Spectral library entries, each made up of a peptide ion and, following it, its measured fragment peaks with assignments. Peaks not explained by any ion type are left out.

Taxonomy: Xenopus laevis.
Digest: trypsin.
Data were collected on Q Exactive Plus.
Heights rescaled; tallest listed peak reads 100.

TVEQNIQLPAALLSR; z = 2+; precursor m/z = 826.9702
m/z 173.128 | rel 40 | ion a2
m/z 175.119 | rel 14 | ion y1
m/z 201.123 | rel 21 | ion b2
m/z 240.097 | rel 15 | ion int EQ-H2O
m/z 258.108 | rel 7 | ion int EQ
m/z 262.148 | rel 5 | ion y2
m/z 353.218 | rel 4 | ion int LPAA
m/z 354.140 | rel 5 | ion int EQN-H2O
m/z 356.192 | rel 4 | ion int QNI
m/z 372.151 | rel 6 | ion int EQN
m/z 375.234 | rel 5 | ion y3
m/z 440.211 | rel 4 | ion b4-H2O
m/z 572.265 | rel 5 | ion b5
m/z 727.444 | rel 100 | ion y7
m/z 840.527 | rel 32 | ion y8
m/z 951.565 | rel 7 | ion y9-NH3
m/z 968.585 | rel 63 | ion y9
m/z 1081.674 | rel 16 | ion y10
m/z 1195.711 | rel 26 | ion y11
Conf.: confident

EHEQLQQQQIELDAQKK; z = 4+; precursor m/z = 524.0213
m/z 147.112 | rel 34 | ion y1
m/z 215.138 | rel 17 | ion int IE-CO
m/z 239.114 | rel 34 | ion a2
m/z 243.133 | rel 33 | ion int IE
m/z 249.098 | rel 61 | ion b2-H2O
m/z 257.123 | rel 40 | ion int QQ
m/z 267.107 | rel 94 | ion b2
m/z 275.207 | rel 43 | ion y2
m/z 368.154 | rel 78 | ion a3
m/z 378.141 | rel 38 | ion b3-H2O
m/z 395.165 | rel 29 | ion int HEQ
m/z 396.151 | rel 51 | ion b3
m/z 474.305 | rel 56 | ion y4
m/z 506.201 | rel 100 | ion b4-H2O
m/z 527.795 | rel 31 | ion y9-H2O²⁺
m/z 589.331 | rel 68 | ion y5
m/z 609.298 | rel 29 | ion a5
m/z 619.281 | rel 31 | ion b5-H2O
m/z 637.291 | rel 68 | ion b5
m/z 655.854 | rel 34 | ion y11-H2O²⁺
m/z 702.414 | rel 71 | ion y6
m/z 765.355 | rel 29 | ion b6
m/z 831.455 | rel 78 | ion y7
m/z 944.538 | rel 32 | ion y8
Conf.: confident